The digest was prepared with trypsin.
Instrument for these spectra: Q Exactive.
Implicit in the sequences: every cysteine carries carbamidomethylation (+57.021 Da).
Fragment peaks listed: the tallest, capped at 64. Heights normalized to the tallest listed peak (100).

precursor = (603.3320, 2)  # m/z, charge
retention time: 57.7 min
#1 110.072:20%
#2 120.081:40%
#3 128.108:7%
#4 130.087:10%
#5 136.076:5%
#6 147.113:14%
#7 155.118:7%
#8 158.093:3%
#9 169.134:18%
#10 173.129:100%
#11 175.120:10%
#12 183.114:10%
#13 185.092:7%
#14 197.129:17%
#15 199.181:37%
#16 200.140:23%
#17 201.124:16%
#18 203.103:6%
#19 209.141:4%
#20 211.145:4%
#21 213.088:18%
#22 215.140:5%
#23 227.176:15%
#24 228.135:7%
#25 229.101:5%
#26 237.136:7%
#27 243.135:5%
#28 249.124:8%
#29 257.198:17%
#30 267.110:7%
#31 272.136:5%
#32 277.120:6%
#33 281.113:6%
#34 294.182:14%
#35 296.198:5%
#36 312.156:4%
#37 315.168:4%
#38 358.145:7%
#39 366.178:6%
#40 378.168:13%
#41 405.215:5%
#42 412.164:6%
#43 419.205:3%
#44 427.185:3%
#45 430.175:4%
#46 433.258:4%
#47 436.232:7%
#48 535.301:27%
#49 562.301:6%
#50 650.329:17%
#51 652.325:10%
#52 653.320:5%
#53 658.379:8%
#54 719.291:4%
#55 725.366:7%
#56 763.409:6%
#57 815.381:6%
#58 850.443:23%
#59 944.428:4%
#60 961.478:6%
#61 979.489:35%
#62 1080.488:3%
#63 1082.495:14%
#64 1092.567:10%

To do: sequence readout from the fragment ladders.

The precursor ion at m/z 603.3320 carries charge 2+, so its neutral mass is 1204.649 Da.

With water plus a proton (19.018) as the starting point, the y ladder from the C-terminus reads:
y1 175.120: +156.102 = R
y3 436.232: +261.112 = maybe F + N; order not shown
y4 535.301: +99.069 = V
y5 650.329: +115.028 = D
y6 763.409: +113.080 = L/I
y7 850.443: +87.034 = S
y8 979.489: +129.046 = E
y9 1092.567: +113.078 = L/I
The gap from the last y ion to the whole peptide (MH+) is 113.09, which corresponds to L/I

Reading, N- to C-terminus: LLESLDV[261.112 Da]R (unresolved stretches are given as masses). Leu and Ile weigh the same, so both are written L.

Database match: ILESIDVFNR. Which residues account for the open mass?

- FN: calculated 261.111, observed 261.112
The peptide's calculated mass is 1204.645 Da.

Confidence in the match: 0.99
Marked peaks: {"120.08": "immonium F", "199.18": "a2", "979.49": "y8", "535.30": "y4", "850.44": "y7", "650.33": "y5", "227.18": "b2", "175.12": "y1", "1092.57": "y9", "436.23": "y3", "961.48": "y8-H2O", "763.41": "y6", "272.14": "y2-NH3", "419.21": "y3-NH3", "158.09": "y1-NH3"}